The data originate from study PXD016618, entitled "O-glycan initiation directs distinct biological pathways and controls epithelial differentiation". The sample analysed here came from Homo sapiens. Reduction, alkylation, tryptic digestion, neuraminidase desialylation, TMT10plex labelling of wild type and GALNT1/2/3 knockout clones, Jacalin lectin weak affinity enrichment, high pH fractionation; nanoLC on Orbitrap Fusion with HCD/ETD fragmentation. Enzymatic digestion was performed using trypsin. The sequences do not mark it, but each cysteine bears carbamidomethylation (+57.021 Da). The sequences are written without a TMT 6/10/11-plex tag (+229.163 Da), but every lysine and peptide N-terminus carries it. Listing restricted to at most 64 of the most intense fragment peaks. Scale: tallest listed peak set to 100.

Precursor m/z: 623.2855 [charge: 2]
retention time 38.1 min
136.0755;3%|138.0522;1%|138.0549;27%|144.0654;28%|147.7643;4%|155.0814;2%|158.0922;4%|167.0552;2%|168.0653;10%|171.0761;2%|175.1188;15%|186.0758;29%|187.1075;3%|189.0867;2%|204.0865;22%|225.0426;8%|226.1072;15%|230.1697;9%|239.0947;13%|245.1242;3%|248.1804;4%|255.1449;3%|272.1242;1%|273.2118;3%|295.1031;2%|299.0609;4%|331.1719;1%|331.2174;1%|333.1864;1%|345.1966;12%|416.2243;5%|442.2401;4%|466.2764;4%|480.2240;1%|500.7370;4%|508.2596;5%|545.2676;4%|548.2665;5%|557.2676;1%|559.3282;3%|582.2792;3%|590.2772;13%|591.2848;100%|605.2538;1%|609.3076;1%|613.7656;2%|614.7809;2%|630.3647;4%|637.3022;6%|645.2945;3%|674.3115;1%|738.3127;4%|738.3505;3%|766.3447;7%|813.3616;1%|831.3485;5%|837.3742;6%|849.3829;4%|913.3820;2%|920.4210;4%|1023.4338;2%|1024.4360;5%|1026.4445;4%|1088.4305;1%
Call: DYEEM[Oxidation]ASR [0.90]
Modified residues: oxidation on M5; Elemental formula: C48[13C]4H81N12[15N]O20S; Calculated mass: 1244.5546 Da; Error: +1.5 ppm; Explained intensity: 44%; Bond coverage: 6 of 7; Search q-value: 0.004; Organism: Homo sapiens; Order taken from the database: A6-S7
Annotation:
ion	m/z
y1	175.1188
y3	333.1864
y4	480.2240
y6	738.3127
b1	345.1966
b2	508.2596
b3	637.3022
b4	766.3447
b5	913.3820
y1-NH3	158.0922
y2-NH3	245.1242
y4-CH4SO	416.2243
y5-CH4SO	545.2676
y6-CH4SO	674.3115
y7-CH4SO	837.3742
b5-CH4SO	849.3829
b6-CH4SO	920.4210
a3	609.3076
a4	738.3505
p-CH4SO 2+	591.2848
Y immonium	136.0755
cleaved tag	230.1697